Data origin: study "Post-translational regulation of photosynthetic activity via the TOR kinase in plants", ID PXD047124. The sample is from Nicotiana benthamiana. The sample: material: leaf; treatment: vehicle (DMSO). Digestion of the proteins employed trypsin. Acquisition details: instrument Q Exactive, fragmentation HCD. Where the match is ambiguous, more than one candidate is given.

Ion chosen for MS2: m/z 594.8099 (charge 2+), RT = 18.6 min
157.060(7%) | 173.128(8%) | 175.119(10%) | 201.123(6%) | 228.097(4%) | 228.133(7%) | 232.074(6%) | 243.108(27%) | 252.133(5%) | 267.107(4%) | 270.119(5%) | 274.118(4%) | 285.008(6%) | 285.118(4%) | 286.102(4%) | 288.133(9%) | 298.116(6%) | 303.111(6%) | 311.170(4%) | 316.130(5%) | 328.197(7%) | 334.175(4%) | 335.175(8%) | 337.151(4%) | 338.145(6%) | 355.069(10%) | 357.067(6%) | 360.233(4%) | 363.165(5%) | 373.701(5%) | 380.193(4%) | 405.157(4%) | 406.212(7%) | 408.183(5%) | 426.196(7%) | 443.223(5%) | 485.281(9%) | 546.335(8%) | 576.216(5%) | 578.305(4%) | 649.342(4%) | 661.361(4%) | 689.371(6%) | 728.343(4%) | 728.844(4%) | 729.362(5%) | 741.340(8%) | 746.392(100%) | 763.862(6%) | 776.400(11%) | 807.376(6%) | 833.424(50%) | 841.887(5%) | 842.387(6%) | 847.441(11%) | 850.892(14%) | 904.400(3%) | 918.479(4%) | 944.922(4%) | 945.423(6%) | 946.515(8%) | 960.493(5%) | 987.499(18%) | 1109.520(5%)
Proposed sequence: AGNLSPAANFAR, probability 99%
PTMs: none; Formula: C51H81N17O16; Precursor error: +0.4 ppm; Share of listed intensity explained: 45%; Backbone bonds with an ion: 6 of 11; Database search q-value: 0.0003; Observed mass: 1187.605 Da; Residues the ladder does not order: A1-N3, A8-A11
Fragment ions: 175.12 (y1), 578.31 (y5), 649.34 (y6), 746.39 (y7), 373.70 (y7++), 833.42 (y8), 946.52 (y9), 243.11 (b3), 443.22 (b5), 729.36 (y7-NH3), 426.20 (b5-NH3), 173.13 (internal LS-CO), 201.12 (internal LS), 228.13 (internal NL)